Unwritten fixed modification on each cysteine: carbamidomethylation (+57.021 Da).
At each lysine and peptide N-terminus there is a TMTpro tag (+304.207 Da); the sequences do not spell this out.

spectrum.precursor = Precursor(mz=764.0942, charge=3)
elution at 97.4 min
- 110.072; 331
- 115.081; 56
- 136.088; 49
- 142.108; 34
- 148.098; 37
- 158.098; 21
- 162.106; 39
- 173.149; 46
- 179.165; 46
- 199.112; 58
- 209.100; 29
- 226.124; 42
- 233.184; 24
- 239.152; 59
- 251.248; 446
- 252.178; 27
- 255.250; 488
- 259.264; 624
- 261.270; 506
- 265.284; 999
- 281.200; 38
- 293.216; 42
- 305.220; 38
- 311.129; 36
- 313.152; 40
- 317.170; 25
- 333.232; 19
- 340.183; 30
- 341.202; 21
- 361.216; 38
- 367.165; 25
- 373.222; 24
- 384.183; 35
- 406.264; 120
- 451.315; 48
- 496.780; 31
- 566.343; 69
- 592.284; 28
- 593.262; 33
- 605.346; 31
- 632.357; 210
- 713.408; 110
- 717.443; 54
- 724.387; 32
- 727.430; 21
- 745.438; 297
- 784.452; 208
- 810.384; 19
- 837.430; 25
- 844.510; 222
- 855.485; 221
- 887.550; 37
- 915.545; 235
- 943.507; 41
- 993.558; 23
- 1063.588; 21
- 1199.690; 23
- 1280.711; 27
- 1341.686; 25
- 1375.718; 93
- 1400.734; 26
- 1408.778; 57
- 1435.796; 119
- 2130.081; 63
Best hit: TPEIVAPQSAHAAFDK (firm, 99%)
Formula: C91[13C]14H166N22[15N]4O30; Calculated monoisotopic mass: 2289.2614 Da; Error: -0.3 ppm; Explained intensity: 37%; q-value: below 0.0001; Neutral mass: 2289.261 Da; Order not shown by the fragments: P2-E3, P7-S9
Annotated peaks: [(110.072, "Imm-H"), (745.438, "b4+"), (915.545, "b6+"), (844.510, "b5+"), (855.485, "y5+"), (632.357, "b3+"), (784.452, "y4+"), (406.264, "b1+"), (1435.796, "b11+"), (713.408, "y3+"), (1375.718, "y10+"), (566.343, "y2+"), (717.443, "a4+"), (451.315, "y1+"), (313.152, "internal PQS"), (887.550, "a6+"), (496.780, "y6++"), (592.284, "internal PQSAHA"), (1280.711, "b10-H2O+"), (1063.588, "y7+"), (727.430, "b4-H2O+")]

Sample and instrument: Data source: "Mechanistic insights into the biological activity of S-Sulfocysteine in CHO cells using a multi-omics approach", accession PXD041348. The analysed material came from Cricetulus griseus. Enzyme used for proteolysis: trypsin. These spectra were measured on timsTOF Pro.